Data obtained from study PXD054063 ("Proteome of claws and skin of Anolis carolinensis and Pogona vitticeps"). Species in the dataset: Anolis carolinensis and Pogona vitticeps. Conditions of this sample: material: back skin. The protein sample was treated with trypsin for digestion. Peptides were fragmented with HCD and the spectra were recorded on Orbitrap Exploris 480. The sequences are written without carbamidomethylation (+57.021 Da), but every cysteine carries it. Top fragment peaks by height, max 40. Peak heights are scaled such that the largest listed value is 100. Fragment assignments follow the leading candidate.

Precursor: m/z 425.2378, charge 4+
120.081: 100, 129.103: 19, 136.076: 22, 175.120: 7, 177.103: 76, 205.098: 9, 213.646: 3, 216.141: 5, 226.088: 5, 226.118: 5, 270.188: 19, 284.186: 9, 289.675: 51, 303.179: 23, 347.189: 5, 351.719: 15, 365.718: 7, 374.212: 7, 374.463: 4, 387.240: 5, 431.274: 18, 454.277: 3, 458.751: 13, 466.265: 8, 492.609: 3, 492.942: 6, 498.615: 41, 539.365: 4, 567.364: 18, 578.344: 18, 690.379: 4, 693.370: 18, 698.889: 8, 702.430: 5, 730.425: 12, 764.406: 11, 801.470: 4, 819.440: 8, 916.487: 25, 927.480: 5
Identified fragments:
mz,ion
175.12,y1 +R
303.18,y2 +Q
431.27,y3 +K
216.14,y3 2+
578.34,y4 +F
289.68,y4 2+
693.37,y5 +D
347.19,y5 2+
764.41,y6 +A
927.48,y7 +Y
698.89,y11 2+
466.27,y11 3+
498.62,y12 3+ +P
374.21,y12 4+
205.10,b2 +GF
690.38,y11-NH3 2+
177.10,a2
454.28,int PSRI
567.36,int PSRIL
730.43,int PSRILY
120.08,Imm-F
136.08,Imm-Y
374.46,y12 4+ isotope
Likeliest peptide: GFPSRILYADFKQR
ID confidence: 0.99
Precursor mass error: +10.1 ppm
Share of listed intensity explained: 75%
Bonds covered: 9 of 13
Observed mass: 1696.922 Da